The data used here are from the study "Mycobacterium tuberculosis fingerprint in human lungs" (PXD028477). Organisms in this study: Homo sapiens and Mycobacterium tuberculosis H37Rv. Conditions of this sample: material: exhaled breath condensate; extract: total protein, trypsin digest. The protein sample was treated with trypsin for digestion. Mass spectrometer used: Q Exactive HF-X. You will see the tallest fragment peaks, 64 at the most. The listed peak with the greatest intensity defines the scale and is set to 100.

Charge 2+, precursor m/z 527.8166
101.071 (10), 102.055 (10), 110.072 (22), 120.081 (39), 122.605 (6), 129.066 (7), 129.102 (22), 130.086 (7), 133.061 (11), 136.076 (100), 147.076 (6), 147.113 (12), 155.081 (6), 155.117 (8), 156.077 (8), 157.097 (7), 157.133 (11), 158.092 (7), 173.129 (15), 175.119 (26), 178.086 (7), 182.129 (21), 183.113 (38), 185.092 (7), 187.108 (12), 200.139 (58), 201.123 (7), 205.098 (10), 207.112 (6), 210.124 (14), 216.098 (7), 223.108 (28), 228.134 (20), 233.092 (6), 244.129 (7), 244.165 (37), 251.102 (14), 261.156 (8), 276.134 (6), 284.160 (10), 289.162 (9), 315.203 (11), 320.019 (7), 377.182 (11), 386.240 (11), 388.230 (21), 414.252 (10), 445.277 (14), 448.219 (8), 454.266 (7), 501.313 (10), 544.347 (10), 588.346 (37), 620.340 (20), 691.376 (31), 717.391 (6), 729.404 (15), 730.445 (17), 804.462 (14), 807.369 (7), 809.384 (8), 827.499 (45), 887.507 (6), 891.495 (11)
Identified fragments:
147.11 → y(1) +K
261.16 → y(2) +N
445.28 → y(4) +AL
544.35 → y(5) +V
730.45 → y(7) +SV
827.50 → y(8) +P
414.25 → y(8)++
228.13 → b(2) +QV
129.10 → y(1)-H2O
130.09 → y(1)-NH3
244.13 → y(2)-NH3
210.12 → b(2)-H2O
891.50 → b(9)-NH3
101.07 → a(1)
200.14 → a(2)
284.16 → internal VPS
454.27 → internal PSVVA
Shortlist:
#1 QVPSVVALNK - 0.99
Modifications: none | Chemical formula: C47H83N13O14 | Calculated mass: 1053.6182 Da | Mass error: +0.4 ppm | Share of listed intensity explained: 28% | Backbone bonds with an ion: 6 of 9 | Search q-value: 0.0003 | Source protein: Hydroxylase (Rv3094c, O05773) | Residues: 156-165 | Protein's organism: Mycobacterium tuberculosis | Residues the ladder does not order: Q1-V2, S4-V5, A7-L8
Probable second peptide in the scan: YSIAAYAAPK, 2+, precursor 527.78. Ions: y(2) 244.17, b(2) 251.10, y(3) 315.20, y(4) 386.24, y(6) 620.34, y(7) 691.38, y(8) 804.46